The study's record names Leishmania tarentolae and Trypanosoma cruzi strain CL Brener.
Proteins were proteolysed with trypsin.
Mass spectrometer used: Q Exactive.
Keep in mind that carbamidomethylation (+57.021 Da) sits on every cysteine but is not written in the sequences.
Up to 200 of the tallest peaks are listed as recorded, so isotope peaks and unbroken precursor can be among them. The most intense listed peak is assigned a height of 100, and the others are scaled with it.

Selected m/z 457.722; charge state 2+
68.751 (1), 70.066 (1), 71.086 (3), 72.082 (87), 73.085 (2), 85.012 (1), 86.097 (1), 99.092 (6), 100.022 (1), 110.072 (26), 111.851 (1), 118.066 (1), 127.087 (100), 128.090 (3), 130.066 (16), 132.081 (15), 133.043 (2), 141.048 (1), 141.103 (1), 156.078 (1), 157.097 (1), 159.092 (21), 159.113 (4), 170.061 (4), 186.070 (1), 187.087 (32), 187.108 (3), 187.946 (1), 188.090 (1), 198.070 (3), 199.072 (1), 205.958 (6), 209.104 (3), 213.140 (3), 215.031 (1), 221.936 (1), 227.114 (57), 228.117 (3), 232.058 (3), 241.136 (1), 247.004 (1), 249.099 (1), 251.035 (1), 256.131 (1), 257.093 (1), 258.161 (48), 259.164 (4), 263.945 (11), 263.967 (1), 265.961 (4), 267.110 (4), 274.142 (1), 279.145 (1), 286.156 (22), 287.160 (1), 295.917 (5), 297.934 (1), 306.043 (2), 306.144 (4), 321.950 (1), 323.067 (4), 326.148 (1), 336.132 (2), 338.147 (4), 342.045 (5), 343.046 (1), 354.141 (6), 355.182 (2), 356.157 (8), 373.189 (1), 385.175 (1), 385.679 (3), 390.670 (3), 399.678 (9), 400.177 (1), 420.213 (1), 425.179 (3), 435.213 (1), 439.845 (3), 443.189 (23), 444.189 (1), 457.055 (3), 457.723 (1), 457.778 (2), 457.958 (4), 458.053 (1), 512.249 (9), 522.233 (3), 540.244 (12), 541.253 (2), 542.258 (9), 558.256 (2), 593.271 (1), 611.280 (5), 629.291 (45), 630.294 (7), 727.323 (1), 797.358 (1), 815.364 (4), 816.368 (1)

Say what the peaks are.
y2 +HA at 227.114; y3 +E at 356.157; y4 +S at 443.189; y5 +V at 542.258; y6 +S at 629.291; y7 +W at 815.364; b2 +VW at 286.156; b3 +S at 373.189; y2-H2O at 209.104; y3-H2O at 338.147; y4-H2O at 425.179; y6-H2O at 611.280; y6-H2O²⁺ at 306.144; y7-H2O at 797.358; a2 at 258.161; parent²⁺ at 457.723; internal SV-CO at 159.113; internal SV at 187.108; internal EH-H2O at 249.099; internal SVS-H2O at 256.131; internal EH at 267.110; internal SVS at 274.142; internal SEH-H2O at 336.132; internal SEH at 354.141; imm V at 72.082; imm H at 110.072; imm W at 159.092; imm V M+1 at 73.085; y2 M+1 at 228.117; a2 M+1 at 259.164; b2 M+1 at 287.160; y4 M+1 at 444.189; y6 M+1 at 630.294; y7 M+1 at 816.368

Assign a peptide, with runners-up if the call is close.
VWSVSEHA
Assignment confidence: high, 99%